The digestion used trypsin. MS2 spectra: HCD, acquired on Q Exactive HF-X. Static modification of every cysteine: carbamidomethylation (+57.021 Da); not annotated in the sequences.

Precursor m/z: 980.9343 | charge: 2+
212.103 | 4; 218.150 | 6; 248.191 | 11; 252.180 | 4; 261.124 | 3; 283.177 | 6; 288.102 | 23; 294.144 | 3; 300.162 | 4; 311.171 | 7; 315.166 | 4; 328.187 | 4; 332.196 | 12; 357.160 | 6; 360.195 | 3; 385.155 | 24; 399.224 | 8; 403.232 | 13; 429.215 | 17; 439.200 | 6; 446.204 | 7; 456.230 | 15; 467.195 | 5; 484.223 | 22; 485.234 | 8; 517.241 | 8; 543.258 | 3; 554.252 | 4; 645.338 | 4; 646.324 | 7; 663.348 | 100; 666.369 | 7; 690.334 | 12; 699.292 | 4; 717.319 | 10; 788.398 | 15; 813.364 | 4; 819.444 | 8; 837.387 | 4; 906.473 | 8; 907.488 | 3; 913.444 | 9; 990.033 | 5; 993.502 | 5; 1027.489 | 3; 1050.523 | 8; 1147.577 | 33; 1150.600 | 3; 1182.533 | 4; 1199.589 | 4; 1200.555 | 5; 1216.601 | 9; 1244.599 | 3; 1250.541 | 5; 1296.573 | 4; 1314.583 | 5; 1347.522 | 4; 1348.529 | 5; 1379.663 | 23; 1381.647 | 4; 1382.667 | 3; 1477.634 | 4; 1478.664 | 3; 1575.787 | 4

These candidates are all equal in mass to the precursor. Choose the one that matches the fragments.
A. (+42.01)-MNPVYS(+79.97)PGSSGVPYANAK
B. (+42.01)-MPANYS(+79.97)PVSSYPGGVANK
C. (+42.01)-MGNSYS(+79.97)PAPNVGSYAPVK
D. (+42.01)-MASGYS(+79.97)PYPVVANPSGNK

Which one? A, (+42.01)-MNPVYS(+79.97)PGSSGVPYANAK. Tally of matched b and y ions: 15 for A, 1 for B, 0 for C and 0 for D.

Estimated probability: 99%
Peak labels: 663.348 y6 | 1147.577 y12 | 385.155 b3 | 288.102 b2 | 1379.663 y14-H3PO4 | 484.223 b4 | 456.230 a4 | 788.398 y16-H3PO4²⁺ | 403.232 y4 | 690.334 y14-H3PO4²⁺ | 332.196 y3 | 1216.601 y13-H3PO4 | 819.444 y8 | 485.234 internal PGSSGV | 906.473 y9 | 1050.523 y11 | 517.241 internal PYANA | 311.171 internal NPV | 646.324 y6-NH3 | 446.204 internal PYAN | 357.160 a3 | 218.150 y2 | 467.195 b4-NH3 | 993.502 y10 | 1314.583 y13 | 813.364 b7-H3PO4 | 837.387 y16²⁺ | 212.103 internal NP | 1477.634 y14 | 315.166 y3-NH3 | 1575.787 y16-H3PO4 | 1296.573 y13-H2O | 360.195 internal PVY | 261.124 internal PY